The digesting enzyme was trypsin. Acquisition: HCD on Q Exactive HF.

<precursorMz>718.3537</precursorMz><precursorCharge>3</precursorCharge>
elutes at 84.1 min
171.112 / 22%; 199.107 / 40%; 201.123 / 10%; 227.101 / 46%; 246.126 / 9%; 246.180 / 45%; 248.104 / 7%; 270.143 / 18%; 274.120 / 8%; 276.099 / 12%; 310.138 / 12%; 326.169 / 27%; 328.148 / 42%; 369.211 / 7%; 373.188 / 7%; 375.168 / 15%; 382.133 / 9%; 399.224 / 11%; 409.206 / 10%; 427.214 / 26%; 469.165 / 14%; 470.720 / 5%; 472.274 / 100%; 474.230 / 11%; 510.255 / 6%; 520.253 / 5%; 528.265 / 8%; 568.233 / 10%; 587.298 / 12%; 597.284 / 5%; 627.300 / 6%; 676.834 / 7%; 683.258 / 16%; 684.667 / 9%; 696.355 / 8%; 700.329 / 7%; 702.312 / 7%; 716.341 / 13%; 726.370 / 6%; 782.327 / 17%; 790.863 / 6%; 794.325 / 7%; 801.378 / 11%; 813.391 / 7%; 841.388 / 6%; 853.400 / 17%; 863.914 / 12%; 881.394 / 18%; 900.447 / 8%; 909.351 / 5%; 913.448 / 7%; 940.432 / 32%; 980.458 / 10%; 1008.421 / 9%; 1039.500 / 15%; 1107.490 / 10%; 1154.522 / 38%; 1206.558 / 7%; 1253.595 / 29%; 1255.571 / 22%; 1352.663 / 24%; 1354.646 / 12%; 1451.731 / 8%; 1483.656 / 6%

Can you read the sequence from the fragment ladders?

Precursor m/z 718.3537 at 3+ works out to 2152.039 Da neutral mass.

The y-ion series, read from the C-terminus, with a start of 19.018 (water plus a proton):
y2 246.180: +227.162 = possibly K + V
y4 472.274: +226.094 = possibly E + P
y5 587.298: +115.024 = D
y6 716.341: +129.043 = E
y7 853.400: +137.059 = H
y8 940.432: +87.032 = S
y9 1039.500: +99.068 = V
y10 1154.522: +115.022 = D
y11 1253.595: +99.073 = V
y12 1352.663: +99.068 = V
y13 1451.731: +99.068 = V
Gap between the last y ion and the whole peptide (MH+): 701.32 = an unassigned stretch

In the b series, reading runs from the N-terminus and begins at a proton (1.007):
b2 199.107: +198.100 = possibly P + T
b3 328.148: +129.041 = E
b4 427.214: +99.066 = V
b5 528.265: +101.051 = T
b 702.312: +174.047 = possibly A + C, or S + S
b 801.378: +99.066 = V
b 900.447: +99.069 = V

That gives (198.100 Da)EVT(174.047 Da)VVVDVSHED(226.094 Da)(227.162 Da); these steps do not settle the rest.

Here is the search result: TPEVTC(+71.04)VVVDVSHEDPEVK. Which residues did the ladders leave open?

Gap 198.100 -> TP (198.100)
Gap 174.047 -> C(+71.04) (174.046)
Gap 226.094 -> PE (226.095)
Gap 227.162 -> VK (227.163)
Total: 2152.036 Da calculated, 2152.039 Da from the precursor.

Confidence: probable
Ion assignments: y(4)+ 472.274, internal PE 227.101, y(2)+ 246.180, b(3)+ 328.148, b(2)+ 199.107, y(10)+ 1154.522, y(8)+ 940.432, y(11)+ 1253.595, internal PEV 326.169, b(4)+ 427.214, y(12)+ 1352.663, a(2)+ 171.112, y(7)+ 853.400, internal VTC(+71.04) 375.168, y(9)+ 1039.500, internal SHED 469.165, y(6)+ 716.341, internal TC(+71.04) 276.099, b(3)-H2O+ 310.138, y(15)++ 863.914, y(5)+ 587.298, b(7)+ 801.378, a(4)+ 399.224, b(4)-H2O+ 409.206, internal VT 201.123, internal HED 382.133, y(18)+++ 684.667, internal C(+71.04)V-CO 246.126, y(13)+ 1451.731, b(8)+ 900.447, internal C(+71.04)V 274.120, b(5)+ 528.265, internal C(+71.04)VV 373.188, y(16)++ 913.448, y(12)++ 676.834, y(14)++ 813.391, internal PEVTC(+71.04)V 700.329, b(6)+ 702.312, internal TC(+71.04)-CO 248.104, b(15)++ 841.388, y(11)++ 627.300, b(5)-H2O+ 510.255, y(13)++ 726.370, y(9)++ 520.253, y(8)++ 470.720